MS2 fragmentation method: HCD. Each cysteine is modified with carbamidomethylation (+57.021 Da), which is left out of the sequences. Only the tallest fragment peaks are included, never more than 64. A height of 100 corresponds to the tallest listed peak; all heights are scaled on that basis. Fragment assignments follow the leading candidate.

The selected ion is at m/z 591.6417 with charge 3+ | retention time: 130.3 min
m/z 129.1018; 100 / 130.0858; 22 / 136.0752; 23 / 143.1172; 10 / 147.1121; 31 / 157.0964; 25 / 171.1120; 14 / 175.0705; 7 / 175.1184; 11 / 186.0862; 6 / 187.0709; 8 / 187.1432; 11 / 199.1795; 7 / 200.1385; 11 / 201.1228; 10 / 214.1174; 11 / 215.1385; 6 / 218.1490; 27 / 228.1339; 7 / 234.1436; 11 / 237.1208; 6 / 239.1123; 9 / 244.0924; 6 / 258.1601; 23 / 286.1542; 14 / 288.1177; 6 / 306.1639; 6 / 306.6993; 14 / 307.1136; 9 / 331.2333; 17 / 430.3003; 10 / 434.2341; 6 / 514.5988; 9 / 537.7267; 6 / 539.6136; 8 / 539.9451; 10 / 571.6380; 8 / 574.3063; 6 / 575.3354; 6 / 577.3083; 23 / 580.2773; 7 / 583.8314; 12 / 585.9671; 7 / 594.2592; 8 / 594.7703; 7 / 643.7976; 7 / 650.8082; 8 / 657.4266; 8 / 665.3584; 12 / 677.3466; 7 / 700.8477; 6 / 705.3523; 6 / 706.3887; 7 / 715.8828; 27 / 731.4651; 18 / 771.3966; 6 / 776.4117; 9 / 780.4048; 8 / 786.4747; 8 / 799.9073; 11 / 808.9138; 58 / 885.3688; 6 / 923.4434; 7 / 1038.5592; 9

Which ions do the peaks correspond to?
y1 at 147.1121, y2 at 218.1490, y3 at 331.2333, y4 at 430.3003, y6 at 657.4266, y7 at 786.4747, y9 at 1038.5592, y10^2+ at 583.8314, y11^2+ at 665.3584, y12^2+ at 715.8828, y13^2+ at 780.4048, y14^2+ at 808.9138, y14^3+ at 539.6136, b1 at 157.0964, b2 at 214.1174, y1-NH3 at 130.0858, y2-H2O at 200.1385, y2-NH3 at 201.1228, y13-H2O^2+ at 771.3966, y14-H2O^2+ at 799.9073, a1 at 129.1018, parent-NH3^3+ at 585.9671, int(GE) at 187.0709, int(NI) at 228.1339, int(EN) at 244.0924, int(GET) at 288.1177, immonium Y at 136.0752, y14^3+ isotope at 539.9451

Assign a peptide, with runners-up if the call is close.
[+43.0058]-LGETYKDHENIVIAK (confidence 99%)